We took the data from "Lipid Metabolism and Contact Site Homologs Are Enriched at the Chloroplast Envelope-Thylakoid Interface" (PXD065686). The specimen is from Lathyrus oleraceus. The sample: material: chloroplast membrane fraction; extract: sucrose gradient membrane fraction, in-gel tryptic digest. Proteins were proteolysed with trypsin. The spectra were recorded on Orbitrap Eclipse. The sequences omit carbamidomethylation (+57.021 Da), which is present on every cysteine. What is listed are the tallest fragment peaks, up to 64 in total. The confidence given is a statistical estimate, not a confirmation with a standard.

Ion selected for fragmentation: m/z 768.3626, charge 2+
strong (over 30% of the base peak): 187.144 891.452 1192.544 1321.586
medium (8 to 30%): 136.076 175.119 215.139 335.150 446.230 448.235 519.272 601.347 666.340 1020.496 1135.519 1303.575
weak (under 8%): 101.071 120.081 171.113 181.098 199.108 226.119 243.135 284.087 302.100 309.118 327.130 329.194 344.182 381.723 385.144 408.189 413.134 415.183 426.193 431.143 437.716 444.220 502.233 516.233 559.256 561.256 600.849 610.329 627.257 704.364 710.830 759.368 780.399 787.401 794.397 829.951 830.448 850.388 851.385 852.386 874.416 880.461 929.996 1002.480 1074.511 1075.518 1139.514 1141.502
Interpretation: TLEGDEPQFALCR
ID confidence: 99%
Lower-ranked matches: none
Modified residues: only the fixed ones
Molecular formula: C65H102N18O23S
Precursor mass error: +1.3 ppm
Share of listed intensity explained: 73%
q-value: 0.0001
Species: Pisum sativum
Measured neutral mass: 1534.711 Da
Fragment ions:
175.12 → y1 +R
335.15 → y2 +C
448.24 → y3 +L
519.27 → y4 +A
666.34 → y5 +F
794.40 → y6 +Q
891.45 → y7 +P
446.23 → y7++
1020.50 → y8 +E
1135.52 → y9 +D
1192.54 → y10 +G
1321.59 → y11 +E
215.14 → b2 +TL
344.18 → b3 +E
516.23 → b5 +GD
437.72 → y7-NH3++
1002.48 → y8-H2O
502.23 → y8-NH3++
559.26 → y9-H2O++
1303.58 → y11-H2O
627.26 → b6-H2O
187.14 → a2
226.12 → internal PQ
243.14 → internal LE
284.09 → internal EGD-H2O
302.10 → internal EGD
415.18 → internal LEGD
431.14 → internal EGDE
101.07 → imm Q
120.08 → imm F